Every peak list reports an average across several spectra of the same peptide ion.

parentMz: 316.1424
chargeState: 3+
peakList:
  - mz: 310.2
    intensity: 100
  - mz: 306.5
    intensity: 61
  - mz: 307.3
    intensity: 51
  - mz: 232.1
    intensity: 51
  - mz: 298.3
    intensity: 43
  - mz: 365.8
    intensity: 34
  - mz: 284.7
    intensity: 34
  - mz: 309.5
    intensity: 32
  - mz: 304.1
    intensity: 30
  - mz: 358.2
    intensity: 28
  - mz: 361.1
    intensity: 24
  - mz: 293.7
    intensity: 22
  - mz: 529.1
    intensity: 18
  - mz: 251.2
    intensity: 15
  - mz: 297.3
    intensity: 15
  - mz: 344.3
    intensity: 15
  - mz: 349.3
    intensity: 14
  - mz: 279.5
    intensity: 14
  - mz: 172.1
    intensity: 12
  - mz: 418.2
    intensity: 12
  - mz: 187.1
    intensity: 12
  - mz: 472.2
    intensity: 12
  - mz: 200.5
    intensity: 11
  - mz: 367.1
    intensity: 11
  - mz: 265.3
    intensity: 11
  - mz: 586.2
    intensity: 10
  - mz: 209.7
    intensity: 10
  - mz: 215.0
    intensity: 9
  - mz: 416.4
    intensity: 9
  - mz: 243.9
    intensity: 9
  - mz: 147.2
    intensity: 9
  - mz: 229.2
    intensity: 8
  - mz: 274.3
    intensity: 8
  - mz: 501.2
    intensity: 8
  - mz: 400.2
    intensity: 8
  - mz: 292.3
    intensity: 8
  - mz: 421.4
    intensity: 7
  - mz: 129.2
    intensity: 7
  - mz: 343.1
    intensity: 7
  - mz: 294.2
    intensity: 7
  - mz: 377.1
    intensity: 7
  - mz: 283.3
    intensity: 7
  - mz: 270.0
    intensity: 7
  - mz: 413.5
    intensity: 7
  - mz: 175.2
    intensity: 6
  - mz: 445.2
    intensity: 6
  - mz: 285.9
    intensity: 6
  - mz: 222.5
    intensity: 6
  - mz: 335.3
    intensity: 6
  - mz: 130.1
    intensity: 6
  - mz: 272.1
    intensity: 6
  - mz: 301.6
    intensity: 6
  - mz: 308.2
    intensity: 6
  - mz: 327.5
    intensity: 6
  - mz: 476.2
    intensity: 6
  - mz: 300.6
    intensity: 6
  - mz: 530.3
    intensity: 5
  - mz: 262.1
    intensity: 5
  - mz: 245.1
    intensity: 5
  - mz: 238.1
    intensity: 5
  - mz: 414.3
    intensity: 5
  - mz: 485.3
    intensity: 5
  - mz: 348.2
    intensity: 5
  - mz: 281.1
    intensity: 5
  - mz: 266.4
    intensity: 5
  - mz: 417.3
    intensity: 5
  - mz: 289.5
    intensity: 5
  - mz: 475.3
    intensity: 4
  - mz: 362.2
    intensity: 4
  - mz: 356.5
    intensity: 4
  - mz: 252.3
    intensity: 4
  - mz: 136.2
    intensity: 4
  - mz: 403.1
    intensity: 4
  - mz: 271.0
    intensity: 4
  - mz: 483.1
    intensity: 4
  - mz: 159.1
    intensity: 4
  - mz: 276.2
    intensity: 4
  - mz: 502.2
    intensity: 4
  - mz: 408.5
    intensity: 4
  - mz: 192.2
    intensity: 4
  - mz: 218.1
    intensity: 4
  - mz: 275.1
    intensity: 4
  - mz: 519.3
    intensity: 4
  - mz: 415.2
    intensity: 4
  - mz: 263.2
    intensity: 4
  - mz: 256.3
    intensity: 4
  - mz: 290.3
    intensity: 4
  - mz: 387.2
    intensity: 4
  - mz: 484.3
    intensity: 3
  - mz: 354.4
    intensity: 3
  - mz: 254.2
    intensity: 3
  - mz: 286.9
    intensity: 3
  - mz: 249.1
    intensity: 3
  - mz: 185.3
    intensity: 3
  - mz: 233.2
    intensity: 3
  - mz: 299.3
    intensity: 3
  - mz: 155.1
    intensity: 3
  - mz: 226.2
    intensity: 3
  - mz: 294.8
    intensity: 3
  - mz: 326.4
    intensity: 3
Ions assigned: y2 +GR (232.1), y3 +E (361.1), y4 +G (418.2), y4^2+ (209.7), b5 (472.2), b6 +G (529.1), b6^2+ (265.3), b7 +G (586.2), b7^2+ (293.7), b8^2+ +E (358.2), y5-H2O^2+ (229.2), b7-H2O^2+ (284.7), b8-H2O^2+ (349.3), precursor-H2O^3+ (310.2), y3 isotope (362.2)
Assignment: GGHYGGGEGR (prob. 0.99)
Explained intensity: 33%
Cleavages seen: 4 of 9
Protein match: ATP-dependent RNA helicase ded1 (ded1, O13370)
Organism: Schizosaccharomyces pombe
Order taken from the database: G1-G5, G9-R10

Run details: Biological source: Schizosaccharomyces pombe. The experiment used CID for fragmentation. Fragment masses are of low resolution, good to about 0.5 m/z.